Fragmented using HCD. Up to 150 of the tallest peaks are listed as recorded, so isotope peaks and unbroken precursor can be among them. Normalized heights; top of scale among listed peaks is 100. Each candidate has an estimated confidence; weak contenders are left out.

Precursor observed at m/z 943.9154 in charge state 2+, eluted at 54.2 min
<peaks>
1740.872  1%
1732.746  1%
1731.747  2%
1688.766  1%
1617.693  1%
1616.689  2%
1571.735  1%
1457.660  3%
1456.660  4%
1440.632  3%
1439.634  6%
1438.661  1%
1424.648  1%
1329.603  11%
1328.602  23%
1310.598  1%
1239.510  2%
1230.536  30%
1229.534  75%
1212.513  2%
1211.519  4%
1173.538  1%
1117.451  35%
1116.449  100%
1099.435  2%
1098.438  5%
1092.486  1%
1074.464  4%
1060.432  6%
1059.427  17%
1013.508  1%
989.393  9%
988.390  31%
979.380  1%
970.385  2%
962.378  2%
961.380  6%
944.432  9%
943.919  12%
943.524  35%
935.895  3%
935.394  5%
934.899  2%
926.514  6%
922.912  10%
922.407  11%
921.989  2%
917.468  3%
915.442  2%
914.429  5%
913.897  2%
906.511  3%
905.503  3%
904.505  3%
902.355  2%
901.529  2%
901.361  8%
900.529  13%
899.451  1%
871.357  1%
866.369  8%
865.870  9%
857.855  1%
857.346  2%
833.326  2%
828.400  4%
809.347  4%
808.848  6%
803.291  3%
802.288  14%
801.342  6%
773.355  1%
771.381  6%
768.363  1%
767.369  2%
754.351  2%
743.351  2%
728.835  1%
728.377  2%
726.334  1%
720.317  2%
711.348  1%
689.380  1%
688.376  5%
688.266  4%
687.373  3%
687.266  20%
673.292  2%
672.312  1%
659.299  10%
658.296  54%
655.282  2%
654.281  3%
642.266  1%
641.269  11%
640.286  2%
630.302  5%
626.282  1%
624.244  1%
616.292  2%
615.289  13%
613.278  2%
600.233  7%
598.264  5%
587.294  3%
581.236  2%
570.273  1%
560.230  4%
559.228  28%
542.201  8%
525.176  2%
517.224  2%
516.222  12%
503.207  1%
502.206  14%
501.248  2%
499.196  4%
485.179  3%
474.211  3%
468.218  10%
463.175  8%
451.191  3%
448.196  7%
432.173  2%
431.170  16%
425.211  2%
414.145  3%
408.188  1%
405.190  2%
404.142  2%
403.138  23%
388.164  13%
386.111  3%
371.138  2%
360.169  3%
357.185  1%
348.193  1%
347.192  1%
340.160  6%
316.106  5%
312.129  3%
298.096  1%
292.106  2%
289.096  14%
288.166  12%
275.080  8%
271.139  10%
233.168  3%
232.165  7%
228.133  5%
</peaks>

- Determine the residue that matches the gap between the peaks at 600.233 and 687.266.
  A difference of 87.033 is observed; it matches serine (S), residue mass 87.032.

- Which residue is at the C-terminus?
  It is histidine (H).

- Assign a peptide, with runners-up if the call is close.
  - [Carbamyl]-LNC[Carbamidomethyl]QVIGASVDSHFC[Carbamidomethyl]H [0.99]

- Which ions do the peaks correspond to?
  y10 = 1116.449, y11 = 1229.534, b5 = 658.296, y10+i = 1117.451, y8 = 988.390, y11+i = 1230.536, b4 = 559.228, y12 = 1328.602, int NC[Carbamidomethyl]Q = 403.138, y5 = 687.266, y9 = 1059.427, b3 = 431.170, int NC[Carbamidomethyl]QV = 502.206, int C[Carbamidomethyl]Q = 289.096, y6 = 802.288, int C[Carbamidomethyl]QV = 388.164, precursor^2 = 943.919, b5-NH3 = 641.269, y12+i = 1329.603, b5+i = 659.299, b2 = 271.139, y8+i = 989.393, y15^2 = 865.870, b4-NH3 = 542.201, y3 = 463.175, y7 = 901.361, y15^2+i = 866.369, int NC[Carbamidomethyl] = 275.080, y4 = 600.233, y14^2 = 808.848, y9+i = 1060.432, y13-NH3 = 1439.634, b6 = 771.381, a5 = 630.302, y2 = 316.106, int QV = 228.133, y10-H2O = 1098.438, precursor-NH3^2 = 935.394, y13 = 1456.660, y14^2+i = 809.347, b4+i = 560.230, b7 = 828.400, y11-H2O = 1211.519, y5+i = 688.266, precursor-NH3^2+i = 935.895, y6+i = 803.291, y13-NH3+i = 1440.632, y13+i = 1457.660, b3-NH3 = 414.145, y14 = 1616.689, int C[Carbamidomethyl]QVI = 501.248, b15 = 1731.747, int NC[Carbamidomethyl]Q+i = 404.142, y10-H2O+i = 1099.435, y11-H2O+i = 1212.513, y13-NH3^2 = 720.317, b5-H2O = 640.286, b6-NH3 = 754.351, b3+i = 432.173, y8-H2O = 970.385, b5-NH3+i = 642.266, y14+i = 1617.693, y2-H2O = 298.096, b15+i = 1732.746, y13-H2O = 1438.661, y13^2 = 728.835, y12-H2O = 1310.598, int NC[Carbamidomethyl]QV+i = 503.207, b13 = 1424.648, b14 = 1571.735

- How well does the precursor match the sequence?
  Calculated m/z 943.9173 implies an error of -2.0 ppm.

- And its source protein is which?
  Peroxiredoxin-1 (PRDX1, Q06830), residues 69 to 84.

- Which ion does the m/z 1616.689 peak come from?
  m/z 1616.689: y14, the last 14 residues (CQVIGASVDSHFCH), charge 1+.

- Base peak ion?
  That peak, m/z 1116.449, is y10: the last 10 residues (GASVDSHFCH), charge 1+.